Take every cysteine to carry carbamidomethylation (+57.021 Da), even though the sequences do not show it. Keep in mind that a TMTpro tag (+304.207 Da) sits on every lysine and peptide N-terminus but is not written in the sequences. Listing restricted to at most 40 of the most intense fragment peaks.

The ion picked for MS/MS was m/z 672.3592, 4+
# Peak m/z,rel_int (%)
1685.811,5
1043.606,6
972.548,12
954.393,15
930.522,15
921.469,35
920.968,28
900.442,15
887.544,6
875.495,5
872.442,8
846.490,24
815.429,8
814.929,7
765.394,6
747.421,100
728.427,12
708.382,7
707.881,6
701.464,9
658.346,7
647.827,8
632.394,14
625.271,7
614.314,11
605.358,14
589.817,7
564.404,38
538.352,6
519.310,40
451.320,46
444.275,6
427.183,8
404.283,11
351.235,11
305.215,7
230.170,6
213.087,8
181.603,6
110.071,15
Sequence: VDIDVPDVDVHGPDWHLK + a sodium ion in place of a proton (+21.982 Da) (site open) (prob. 90%)
Species: Mus musculus; Neutral mass: 2685.408 Da
Annotated peaks: 451.320 is y1, 564.404 is y2, 701.464 is y3, 351.235 is y3^2, 887.544 is y4, 444.275 is y4^2, 589.817 is y7^2, 658.346 is y8^2, 707.881 is y9^2, 765.394 is y10^2, 814.929 is y11^2, 872.442 is y12^2, 920.968 is y13^2, 614.314 is y13^3, 404.283 is b1, 519.310 is b2, 632.394 is b3, 747.421 is b4, 846.490 is b5, 900.442 is b14^2, 213.087 is internal PD, 427.183 is internal DVPD, 110.071 is imm. H, 305.215 is cleaved tag, 708.382 is y9^2+i, 815.429 is y11^2+i, 921.469 is y13^2+i

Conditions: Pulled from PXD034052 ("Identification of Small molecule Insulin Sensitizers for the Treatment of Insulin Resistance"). Biological source: Mus musculus. Sample details: multiplex: pooled TMTpro-16plex channels of mixed experimental conditions. Proteins were subjected to digestion with trypsin. The measurements used Orbitrap Eclipse as the mass spectrometer and HCD for fragmentation.